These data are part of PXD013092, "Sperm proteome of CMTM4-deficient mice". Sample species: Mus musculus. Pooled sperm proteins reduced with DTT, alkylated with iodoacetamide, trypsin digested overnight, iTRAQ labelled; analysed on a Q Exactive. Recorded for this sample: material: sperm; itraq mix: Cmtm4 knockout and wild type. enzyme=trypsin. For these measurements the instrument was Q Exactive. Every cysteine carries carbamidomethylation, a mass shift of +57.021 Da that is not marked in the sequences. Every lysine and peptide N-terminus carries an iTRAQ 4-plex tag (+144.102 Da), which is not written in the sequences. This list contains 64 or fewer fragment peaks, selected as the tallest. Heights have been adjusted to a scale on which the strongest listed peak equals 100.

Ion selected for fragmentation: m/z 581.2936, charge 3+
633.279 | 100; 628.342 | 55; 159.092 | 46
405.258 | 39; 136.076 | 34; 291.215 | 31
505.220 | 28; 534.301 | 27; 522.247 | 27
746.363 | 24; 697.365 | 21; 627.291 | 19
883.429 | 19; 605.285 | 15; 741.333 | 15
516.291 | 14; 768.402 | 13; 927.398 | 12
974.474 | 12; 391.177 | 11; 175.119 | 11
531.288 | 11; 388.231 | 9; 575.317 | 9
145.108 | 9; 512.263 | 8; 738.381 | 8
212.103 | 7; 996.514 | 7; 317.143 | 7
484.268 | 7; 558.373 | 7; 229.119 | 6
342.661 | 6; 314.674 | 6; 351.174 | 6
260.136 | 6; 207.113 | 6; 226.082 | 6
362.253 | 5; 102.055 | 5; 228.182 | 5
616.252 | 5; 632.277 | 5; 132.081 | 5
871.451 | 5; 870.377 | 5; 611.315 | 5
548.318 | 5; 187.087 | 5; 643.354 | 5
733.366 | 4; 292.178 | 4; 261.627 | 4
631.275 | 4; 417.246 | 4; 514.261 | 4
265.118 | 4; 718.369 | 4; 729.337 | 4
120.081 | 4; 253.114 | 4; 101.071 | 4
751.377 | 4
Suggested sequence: DMNQILDAYENK
Assignment confidence: 0.99
Lower-ranked matches: none
Theoretical neutral mass: 1740.8596 Da
Mass error: -0.4 ppm
Explained intensity: 56%
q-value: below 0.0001
Protein match: Tryptophan--tRNA ligase, cytoplasmic (Wars1, P32921)
Protein positions: 146-157
Organism: Mus musculus
Measured neutral mass: 1740.859 Da
Identified fragments:
633.279 | 100 [b4]; 628.342 | 55 [?]; 159.092 | 46 [?]
405.258 | 39 [y2]; 136.076 | 34 [imm(Y)]; 291.215 | 31 [y1]
505.220 | 28 [b3]; 534.301 | 27 [y3]; 522.247 | 27 [?]
746.363 | 24 [b5]; 697.365 | 21 [y4]; 627.291 | 19 [?]
883.429 | 19 [y6]; 605.285 | 15 [a4]; 741.333 | 15 [?]
516.291 | 14 [y3-18]; 768.402 | 13 [y5]; 927.398 | 12 [?]
974.474 | 12 [b7]; 391.177 | 11 [b2]; 175.119 | 11 [?]
531.288 | 11 [?]; 388.231 | 9 [y2-17]; 575.317 | 9 [?]
145.108 | 9 [cleaved tag]; 512.263 | 8 [?]; 738.381 | 8 [?]
212.103 | 7 [?]; 996.514 | 7 [y7]; 317.143 | 7 [?]
484.268 | 7 [?]; 558.373 | 7 [?]; 229.119 | 6 [int LD]
342.661 | 6 [?]; 314.674 | 6 [?]; 351.174 | 6 [?]
260.136 | 6 [b1]; 207.113 | 6 [?]; 226.082 | 6 [?]
362.253 | 5 [?]; 102.055 | 5 [imm(E)]; 228.182 | 5 [?]
616.252 | 5 [b4-17]; 632.277 | 5 [?]; 132.081 | 5 [?]
871.451 | 5 [?]; 870.377 | 5 [?]; 611.315 | 5 [?]
548.318 | 5 [?]; 187.087 | 5 [?]; 643.354 | 5 [?]
733.366 | 4 [y11-17^2]; 292.178 | 4 [?]; 261.627 | 4 [?]
631.275 | 4 [?]; 417.246 | 4 [?]; 514.261 | 4 [?]
265.118 | 4 [?]; 718.369 | 4 [a5]; 729.337 | 4 [b5-17]
120.081 | 4 [?]; 253.114 | 4 [?]; 101.071 | 4 [imm(Q)]
751.377 | 4 [y5-17]